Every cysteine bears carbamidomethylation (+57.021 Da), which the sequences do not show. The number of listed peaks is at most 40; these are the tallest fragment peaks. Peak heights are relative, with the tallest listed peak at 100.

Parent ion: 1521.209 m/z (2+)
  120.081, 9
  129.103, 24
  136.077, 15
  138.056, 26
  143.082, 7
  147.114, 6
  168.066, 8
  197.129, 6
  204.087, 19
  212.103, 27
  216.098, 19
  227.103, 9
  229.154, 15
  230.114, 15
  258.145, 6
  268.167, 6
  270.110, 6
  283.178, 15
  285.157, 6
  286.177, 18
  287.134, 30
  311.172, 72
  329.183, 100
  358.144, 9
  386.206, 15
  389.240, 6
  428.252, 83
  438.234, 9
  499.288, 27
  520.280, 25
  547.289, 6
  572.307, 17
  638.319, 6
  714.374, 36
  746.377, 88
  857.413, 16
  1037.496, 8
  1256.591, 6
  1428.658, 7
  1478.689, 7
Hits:
- [Carbamyl]-VSVVANTPSGPVEAFDFDEYQPEMLEK, tentative
Observed mass: 3040.403 Da
Marked peaks: [(120.081, "Imm-F"), (129.103, "y1-H2O"), (136.077, "Imm-Y"), (143.082, "b1"), (147.114, "y1"), (197.129, "int PV"), (212.103, "b2-H2O"), (216.098, "int NT"), (227.103, "int PE"), (230.114, "b2"), (258.145, "y2-H2O"), (268.167, "int SVV-H2O"), (285.157, "int VAN"), (286.177, "int SVV"), (287.134, "int ANT"), (311.172, "b3-H2O"), (329.183, "b3"), (358.144, "int PEM"), (386.206, "int VANT"), (389.240, "y3"), (428.252, "b4"), (438.234, "int PSGPV"), (499.288, "b5"), (520.280, "y4"), (714.374, "b7"), (746.377, "y6"), (857.413, "y7-NH3"), (1037.496, "y8")]

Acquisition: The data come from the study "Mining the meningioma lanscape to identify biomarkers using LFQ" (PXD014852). The sample was obtained from Homo sapiens. The sample: material: brain tumor tissue; clinical group: meningioma. The proteins had been digested by trypsin. Mass spectrometer: Q Exactive. Fragmentation method: HCD.